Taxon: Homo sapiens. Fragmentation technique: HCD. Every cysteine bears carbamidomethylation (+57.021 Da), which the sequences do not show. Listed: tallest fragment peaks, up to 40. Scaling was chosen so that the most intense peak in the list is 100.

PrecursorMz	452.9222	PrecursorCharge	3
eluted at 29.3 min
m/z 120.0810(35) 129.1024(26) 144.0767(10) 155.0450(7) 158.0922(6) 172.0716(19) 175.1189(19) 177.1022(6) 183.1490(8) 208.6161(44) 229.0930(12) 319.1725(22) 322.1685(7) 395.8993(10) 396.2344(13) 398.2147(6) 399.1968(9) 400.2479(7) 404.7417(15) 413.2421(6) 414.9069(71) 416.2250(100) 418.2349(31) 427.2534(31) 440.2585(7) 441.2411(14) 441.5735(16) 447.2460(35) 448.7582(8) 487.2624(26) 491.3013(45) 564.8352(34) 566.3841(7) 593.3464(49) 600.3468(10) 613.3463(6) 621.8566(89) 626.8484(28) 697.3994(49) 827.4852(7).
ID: NGGFKRPLAPSGR (prob. 99%)
Calculated mass: 1355.7422 Da; Error: +1.9 ppm; Explained intensity: 80%; Cleavages seen: 11 of 12; From protein: U5 small nuclear ribonucleoprotein TSSC4 (TSSC4, Q9Y5U2); Protein's organism: Homo sapiens; Residues whose order the peaks leave open: S11-G12
Peak identities:
- imm. F, 120.0810
- a_2, 144.0767
- b_2-NH3, 155.0450
- y_1-NH3, 158.0922
- b_2, 172.0716
- y_1, 175.1189
- y_4(2+), 208.6161
- b_3, 229.0930
- y_3, 319.1725
- b_6-NH3(2+), 322.1685
- y_11(3+), 395.8993
- y_11(3+) isotope, 396.2344
- y_4-H2O, 398.2147
- y_4-NH3, 399.1968
- y_12(3+), 414.9069
- y_4, 416.2250
- y_8(2+), 427.2534
- parent-NH3(3+), 447.2460
- y_5, 487.2624
- y_9(2+), 491.3013
- y_10(2+), 564.8352
- y_11(2+), 593.3464
- y_6, 600.3468
- y_12-NH3(2+), 613.3463
- y_12(2+), 621.8566
- y_7, 697.3994